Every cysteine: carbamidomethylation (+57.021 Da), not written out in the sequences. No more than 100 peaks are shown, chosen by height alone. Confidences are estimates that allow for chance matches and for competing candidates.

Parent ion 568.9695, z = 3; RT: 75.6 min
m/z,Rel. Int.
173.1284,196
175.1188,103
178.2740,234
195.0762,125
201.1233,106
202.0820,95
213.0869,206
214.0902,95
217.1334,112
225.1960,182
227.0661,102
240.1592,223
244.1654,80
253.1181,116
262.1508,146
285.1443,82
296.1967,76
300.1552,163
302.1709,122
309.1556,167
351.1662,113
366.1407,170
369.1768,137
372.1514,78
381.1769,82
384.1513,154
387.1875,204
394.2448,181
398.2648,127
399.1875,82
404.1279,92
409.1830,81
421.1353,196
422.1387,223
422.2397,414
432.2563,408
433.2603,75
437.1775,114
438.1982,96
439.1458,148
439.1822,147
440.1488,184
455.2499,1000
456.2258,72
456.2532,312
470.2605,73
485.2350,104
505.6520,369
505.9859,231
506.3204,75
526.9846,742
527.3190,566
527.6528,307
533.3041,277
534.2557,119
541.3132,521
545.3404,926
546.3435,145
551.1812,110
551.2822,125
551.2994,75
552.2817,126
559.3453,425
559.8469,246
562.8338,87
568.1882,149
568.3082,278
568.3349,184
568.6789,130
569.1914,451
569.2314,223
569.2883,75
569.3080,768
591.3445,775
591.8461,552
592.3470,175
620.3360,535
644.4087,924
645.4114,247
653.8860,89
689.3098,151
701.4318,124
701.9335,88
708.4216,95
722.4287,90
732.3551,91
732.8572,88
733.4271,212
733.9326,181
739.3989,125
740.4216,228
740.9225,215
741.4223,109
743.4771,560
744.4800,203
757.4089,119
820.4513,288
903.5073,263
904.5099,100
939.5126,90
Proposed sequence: NSSTIADLCVVLK[Acetyl]SR
Assignment confidence: 90%
Molecular formula: C71H125N21O25S; Precursor mass error: -0.6 ppm; Explained intensity: 22%; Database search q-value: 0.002; Organism: Saccharomyces cerevisiae
Identified fragments: 175.1188 y1; 202.0820 b2; 262.1508 y2; 300.1552 int IAD; 302.1709 int STI; 372.1514 b4-H2O; 432.2563 y3; 433.2603 y3 M+1; 485.2350 b5-H2O; 545.3404 y4; 546.3435 y4 M+1; 644.4087 y5; 645.4114 y5 M+1; 689.3098 b7; 743.4771 y6; 744.4800 y6 M+1; 903.5073 y7; 904.5099 y7 M+1

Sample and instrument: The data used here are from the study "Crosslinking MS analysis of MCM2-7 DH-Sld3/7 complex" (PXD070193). The sample was sourced from Saccharomyces cerevisiae. Enzyme used for proteolysis: trypsin. The experiment used Orbitrap Fusion Lumos as its mass spectrometer.